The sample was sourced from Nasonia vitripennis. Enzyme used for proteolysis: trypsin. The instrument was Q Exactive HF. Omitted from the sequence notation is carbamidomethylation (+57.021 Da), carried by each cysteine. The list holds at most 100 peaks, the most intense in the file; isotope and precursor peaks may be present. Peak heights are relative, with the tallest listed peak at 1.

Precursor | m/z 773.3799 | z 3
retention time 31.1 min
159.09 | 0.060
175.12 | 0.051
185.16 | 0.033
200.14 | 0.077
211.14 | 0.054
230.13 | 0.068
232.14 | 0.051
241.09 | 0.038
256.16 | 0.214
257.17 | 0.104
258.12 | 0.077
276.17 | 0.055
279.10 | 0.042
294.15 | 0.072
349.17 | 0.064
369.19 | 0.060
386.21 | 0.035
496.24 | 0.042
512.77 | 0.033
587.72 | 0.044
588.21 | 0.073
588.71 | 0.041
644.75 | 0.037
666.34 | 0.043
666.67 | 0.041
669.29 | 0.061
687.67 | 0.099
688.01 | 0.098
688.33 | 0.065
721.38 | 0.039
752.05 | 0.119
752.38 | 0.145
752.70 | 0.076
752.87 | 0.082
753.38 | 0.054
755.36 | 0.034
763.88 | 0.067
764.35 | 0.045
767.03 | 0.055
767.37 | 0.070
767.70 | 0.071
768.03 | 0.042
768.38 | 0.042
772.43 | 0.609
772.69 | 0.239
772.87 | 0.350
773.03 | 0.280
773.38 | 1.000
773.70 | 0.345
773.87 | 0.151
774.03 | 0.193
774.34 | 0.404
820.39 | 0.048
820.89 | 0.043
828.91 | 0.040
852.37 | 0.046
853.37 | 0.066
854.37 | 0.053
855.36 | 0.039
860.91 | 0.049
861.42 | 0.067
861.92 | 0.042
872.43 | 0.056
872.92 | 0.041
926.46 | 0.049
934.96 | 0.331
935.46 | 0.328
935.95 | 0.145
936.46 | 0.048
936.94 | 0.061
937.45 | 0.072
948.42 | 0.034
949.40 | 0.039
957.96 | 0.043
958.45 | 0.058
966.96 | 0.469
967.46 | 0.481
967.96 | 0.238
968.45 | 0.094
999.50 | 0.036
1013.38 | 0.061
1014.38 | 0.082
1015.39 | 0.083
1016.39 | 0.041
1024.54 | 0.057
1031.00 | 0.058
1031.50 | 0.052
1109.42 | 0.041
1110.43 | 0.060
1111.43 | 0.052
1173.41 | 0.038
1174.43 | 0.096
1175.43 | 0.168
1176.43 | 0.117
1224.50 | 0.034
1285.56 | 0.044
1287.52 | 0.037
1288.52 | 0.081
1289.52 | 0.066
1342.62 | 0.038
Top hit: WAKPDTDGGRPITHYTVEM(ox)K - 90%
Monoisotopic mass: 2317.1161 Da
Bonds covered: 5 of 19
Neutral mass: 2317.118 Da
Stretches of unproven order: W1-A2, P4-D5, T6-D7, G8-E18, M19-K20
Assigned peaks: 294.15 y2, 752.87 y13^2, 860.91 y15^2, 966.96 y17^2, 1031.00 y18^2, 687.67 y18^3, 258.12 b2, 386.21 b3, 828.91 y15-CH4SO^2, 957.96 y17-H2O^2, 958.45 y17-NH3^2, 369.19 b3-NH3, 853.37 b8-H2O, 230.13 a2, 159.09 Imm-W, 688.01 y18^3 isotope, 688.33 y18^3 2nd isotope, 854.37 b8-H2O isotope, 967.46 y17^2 isotope, 967.96 y17^2 2nd isotope, 968.45 y17^2 3rd isotope, 1031.50 y18^2 isotope